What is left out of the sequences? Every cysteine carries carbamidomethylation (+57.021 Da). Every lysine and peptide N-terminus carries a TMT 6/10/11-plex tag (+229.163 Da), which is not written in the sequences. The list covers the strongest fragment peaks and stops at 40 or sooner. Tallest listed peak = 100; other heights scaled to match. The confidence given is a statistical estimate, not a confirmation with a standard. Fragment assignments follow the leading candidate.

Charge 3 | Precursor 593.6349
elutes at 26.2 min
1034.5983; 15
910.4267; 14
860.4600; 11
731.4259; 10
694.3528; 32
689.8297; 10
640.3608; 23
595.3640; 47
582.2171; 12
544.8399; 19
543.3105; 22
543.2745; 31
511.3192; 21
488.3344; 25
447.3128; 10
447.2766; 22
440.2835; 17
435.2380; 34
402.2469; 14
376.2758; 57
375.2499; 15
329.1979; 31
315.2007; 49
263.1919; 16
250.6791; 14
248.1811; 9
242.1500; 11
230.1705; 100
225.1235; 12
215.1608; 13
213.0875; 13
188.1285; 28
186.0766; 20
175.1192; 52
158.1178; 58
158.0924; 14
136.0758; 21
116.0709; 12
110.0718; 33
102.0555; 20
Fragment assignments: {"175.1192": "y1 +R", "402.2469": "y3 +NL", "694.3528": "y5 +YE", "910.4267": "y7 +TD", "329.1979": "b4++", "435.2380": "b6++ +PD", "543.2745": "b8++ +TD", "158.0924": "y1-NH3", "440.2835": "b2-NH3", "511.3192": "b3-NH3", "640.3608": "b4-NH3", "102.0555": "imm E", "136.0758": "imm Y", "230.1705": "cleaved tag"}
Proposed peptides:
* RAAEPDTDYENLR: 80%
* another sequence or form: 20%

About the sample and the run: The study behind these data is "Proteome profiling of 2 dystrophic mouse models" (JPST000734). Material from Mus musculus was analysed. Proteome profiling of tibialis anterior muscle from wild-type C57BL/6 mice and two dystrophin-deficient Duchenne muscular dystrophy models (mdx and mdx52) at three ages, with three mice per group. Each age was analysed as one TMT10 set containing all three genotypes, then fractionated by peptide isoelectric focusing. Conditions of this sample: strain: C57BL/6 background; material: tibialis anterior muscle; health: mixed: healthy and Duchenne muscular dystrophy models; time: 16 weeks of age; multiplexed genotypes: wild type, mdx, mdx52 (3 mice each); fraction: IEF fraction 39. Protease: trypsin. How were the spectra acquired? On Q Exactive, using HCD.